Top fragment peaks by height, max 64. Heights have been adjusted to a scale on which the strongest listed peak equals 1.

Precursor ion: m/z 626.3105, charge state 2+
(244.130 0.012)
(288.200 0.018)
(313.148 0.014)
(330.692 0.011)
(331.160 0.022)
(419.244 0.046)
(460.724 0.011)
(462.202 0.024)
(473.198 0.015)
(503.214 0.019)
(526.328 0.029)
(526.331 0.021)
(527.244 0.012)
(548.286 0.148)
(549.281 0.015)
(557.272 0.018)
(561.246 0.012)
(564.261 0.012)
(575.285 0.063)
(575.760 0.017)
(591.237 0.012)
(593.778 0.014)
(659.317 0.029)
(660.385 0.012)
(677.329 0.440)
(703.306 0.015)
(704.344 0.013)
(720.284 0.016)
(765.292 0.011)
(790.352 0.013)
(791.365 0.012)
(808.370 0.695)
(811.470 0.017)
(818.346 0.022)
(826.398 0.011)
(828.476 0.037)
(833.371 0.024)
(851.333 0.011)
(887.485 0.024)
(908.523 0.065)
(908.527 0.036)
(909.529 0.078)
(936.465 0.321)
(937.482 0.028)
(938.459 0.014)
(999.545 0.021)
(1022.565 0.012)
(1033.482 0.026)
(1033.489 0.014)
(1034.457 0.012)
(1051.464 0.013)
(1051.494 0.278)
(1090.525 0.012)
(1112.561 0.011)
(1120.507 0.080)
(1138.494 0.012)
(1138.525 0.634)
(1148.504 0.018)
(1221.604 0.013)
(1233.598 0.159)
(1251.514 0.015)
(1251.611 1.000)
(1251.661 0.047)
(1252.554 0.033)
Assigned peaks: [(288.20, "y2 +LR"), (419.24, "y3 +M"), (548.29, "y4 +E"), (677.33, "y5 +E"), (808.37, "y6 +M"), (936.47, "y7 +K"), (1051.49, "y8 +D"), (1138.53, "y9 +S"), (575.29, "b5"), (833.37, "b7 +EE"), (659.32, "y5-H2O"), (790.35, "y6-H2O"), (1033.48, "y8-H2O"), (1034.46, "y8-NH3"), (1120.51, "y9-H2O"), (557.27, "b5-H2O"), (1251.61, "precursor"), (244.13, "internal DK"), (313.15, "internal SDK-H2O"), (331.16, "internal SDK"), (462.20, "internal SDKM"), (503.21, "internal EEML")]
Match: ISDKMEEMLR (secure, 99%)
PTMs: none
Chemical formula: C51H90N14O18S2
Precursor error: +5.2 ppm
Explained intensity: 80%
Bonds covered: 8 of 9
Precursor neutral mass: 1250.606 Da

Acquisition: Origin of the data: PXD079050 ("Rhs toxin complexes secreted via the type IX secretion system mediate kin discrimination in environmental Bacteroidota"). The sample was sourced from Chryseobacterium nematophagum. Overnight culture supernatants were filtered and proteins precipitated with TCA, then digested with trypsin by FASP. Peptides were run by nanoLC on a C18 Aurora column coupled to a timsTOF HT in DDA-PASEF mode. Experimental condition: material: culture supernatant (secreted proteins); time: overnight culture; extract: TCA precipitation. Protease used: trypsin. Measurements were performed with timsTOF HT as the instrument.